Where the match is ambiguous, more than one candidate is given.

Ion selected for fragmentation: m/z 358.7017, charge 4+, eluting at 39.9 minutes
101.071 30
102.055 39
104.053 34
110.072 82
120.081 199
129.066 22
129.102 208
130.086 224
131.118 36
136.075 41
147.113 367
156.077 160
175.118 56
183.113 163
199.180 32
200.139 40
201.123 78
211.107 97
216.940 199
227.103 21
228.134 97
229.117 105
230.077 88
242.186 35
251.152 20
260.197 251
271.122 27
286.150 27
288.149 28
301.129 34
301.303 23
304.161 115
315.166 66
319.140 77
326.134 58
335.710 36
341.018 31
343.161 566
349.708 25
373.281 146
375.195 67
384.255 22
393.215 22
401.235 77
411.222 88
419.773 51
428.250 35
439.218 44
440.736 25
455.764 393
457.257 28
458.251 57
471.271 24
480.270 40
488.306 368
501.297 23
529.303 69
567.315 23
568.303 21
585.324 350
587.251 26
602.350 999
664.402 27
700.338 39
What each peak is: 175.118: y1+, 304.161: y2+, 375.195: y3+, 129.066: b2+, 455.764: b9++, 529.303: b10++, 286.150: y2-H2O+, 101.071: a2+, 102.055: imm(E), 120.081: imm(F)
First choice: GAARLRAVDFAER
Match confidence: 90%
Explained intensity: 15% | Measured neutral mass: 1430.778 Da

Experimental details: Organism(s): Mus musculus. The sample: strain: C57BL/10J; extract: SDS lysate, MED FASP LysC and trypsin digest. The protein sample was treated with trypsin for digestion. Precursors were fragmented using HCD; instrument: Q Exactive HF.